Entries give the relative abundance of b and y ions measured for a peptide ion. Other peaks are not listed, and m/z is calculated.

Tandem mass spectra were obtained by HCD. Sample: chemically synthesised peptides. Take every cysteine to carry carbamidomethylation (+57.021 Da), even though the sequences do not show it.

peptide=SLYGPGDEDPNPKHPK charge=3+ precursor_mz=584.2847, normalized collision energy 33
147.113 14 y1
201.123 52 b2
244.166 70 y2
303.690 2 y5 2+
360.711 2 y6 2+
364.187 7 b3
381.224 22 y3
409.238 62 y7 2+
421.208 6 b4
466.751 3 y8 2+
531.272 9 y9 2+
588.786 5 y10 2+
606.372 25 y5
617.297 15 y11 2+
665.823 79 y12 2+
694.334 100 y13 2+
754.344 5 b14 2+
775.865 51 y14 2+
817.468 43 y7
932.495 5 y8
1061.537 3 y9
1176.564 3 y10
1233.586 4 y11

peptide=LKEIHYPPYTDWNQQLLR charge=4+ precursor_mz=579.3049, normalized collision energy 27
175.119 24 y1
242.186 6 b2
288.203 34 y2
311.190 3 b5 2+
329.206 4 y5 2+
371.229 3 b3
386.227 6 y6 2+
392.721 8 b6 2+
401.287 56 y3
441.248 10 b7 2+
479.267 4 y7 2+
484.313 1 b4
489.774 14 b8 2+
515.258 5 b12 3+
529.346 64 y4
553.272 5 b13 3+
571.306 26 b9 2+
587.304 2 y9 2+
595.958 5 b14 3+
621.372 14 b5
621.830 12 b10 2+
638.644 2 b15 3+
657.404 47 y5
679.343 100 b11 2+
717.362 1 y11 2+
734.376 3 y17 3+
765.889 8 y12 2+
771.447 24 y6
772.383 19 b12 2+
784.435 33 b6
829.404 16 b13 2+
881.488 4 b7
893.433 7 b14 2+
957.463 3 b15 2+
957.526 1 y7
1141.604 2 b9
1357.679 4 b11

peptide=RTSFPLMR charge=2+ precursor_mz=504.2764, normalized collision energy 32
175.119 100 y1
258.156 3 b2
258.652 2 y4 2+
295.158 13 b5 2+
306.159 5 y2
345.188 4 b3
351.700 2 b6 2+
417.221 2 b7 2+
492.257 40 b4
516.296 15 y4
589.309 1 b5
663.365 8 y5
702.393 45 b6
750.397 23 y6
833.434 41 b7
851.444 47 y7

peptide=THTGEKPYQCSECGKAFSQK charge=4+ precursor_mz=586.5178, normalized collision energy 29
147.113 22 y1
239.114 87 b2
340.162 8 b3
463.232 12 y8 2+
509.272 7 y4
563.917 9 y14 3+
571.269 12 y10 2+
580.309 14 y5
606.615 7 y15 3+
612.266 4 b16 3+
645.283 5 b11 2+
651.284 11 y11 2+
654.321 8 b6
668.637 17 y17 3+
690.300 6 b18 3+
702.319 100 y18 3+
709.804 7 b12 2+
715.314 9 y12 2+
765.425 6 y7
818.330 6 b14 2+
845.372 26 y14 2+

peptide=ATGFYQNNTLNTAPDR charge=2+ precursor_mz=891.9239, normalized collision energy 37
173.092 28 b2
175.119 99 y1
230.114 18 b3
290.146 6 y2
377.182 10 b4
387.199 100 y3
458.236 49 y4
540.245 5 b5
559.283 38 y5
668.304 4 b6
673.326 57 y6
786.410 38 y7
887.458 35 y8
1001.501 46 y9
1115.544 90 y10
1243.603 55 y11
1406.666 43 y12
1610.756 5 y14

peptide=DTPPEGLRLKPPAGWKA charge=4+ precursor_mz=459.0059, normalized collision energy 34
217.082 49 b2
218.150 38 y2
315.174 8 y6 2+
363.700 27 y7 2+
458.258 19 b13 3+
461.251 12 y4
474.945 5 y13 3+
484.290 4 y9 2+
507.296 100 y14 3+
532.288 11 y5
539.647 85 y15 3+
573.330 12 y16 3+
629.341 18 y6
647.393 17 y12 2+
711.914 19 y13 2+
726.393 19 y7
760.441 70 y14 2+